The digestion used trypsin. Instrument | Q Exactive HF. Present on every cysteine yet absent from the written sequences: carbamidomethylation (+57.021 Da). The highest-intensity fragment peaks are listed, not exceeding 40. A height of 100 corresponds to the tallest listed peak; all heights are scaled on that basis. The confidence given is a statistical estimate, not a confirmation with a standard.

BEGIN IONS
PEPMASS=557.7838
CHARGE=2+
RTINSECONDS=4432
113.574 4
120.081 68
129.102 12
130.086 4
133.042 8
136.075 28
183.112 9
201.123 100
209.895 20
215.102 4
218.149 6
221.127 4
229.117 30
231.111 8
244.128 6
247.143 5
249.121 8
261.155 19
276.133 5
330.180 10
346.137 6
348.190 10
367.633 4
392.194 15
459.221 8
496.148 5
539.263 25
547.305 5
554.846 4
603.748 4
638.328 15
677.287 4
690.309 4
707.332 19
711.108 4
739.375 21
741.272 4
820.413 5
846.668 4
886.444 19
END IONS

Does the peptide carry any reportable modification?
Negative.

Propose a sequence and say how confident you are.
DLFTVFMNK
Confidence in the match: 99%
Also possible: -

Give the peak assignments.
261.155: y(2), 392.194: y(3), 539.263: y(4), 638.328: y(5), 739.375: y(6), 886.444: y(7), 229.117: b(2), 129.102: y(1)-H2O, 130.086: y(1)-NH3, 244.128: y(2)-NH3, 459.221: b(4)-H2O, 201.123: a(2), 348.190: a(3), 221.127: internal FT-CO, 231.111: internal FT-H2O, 247.143: internal VF, 249.121: internal FT, 120.081: imm F

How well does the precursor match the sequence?
Calculated m/z 557.7837 implies an error of +0.2 ppm.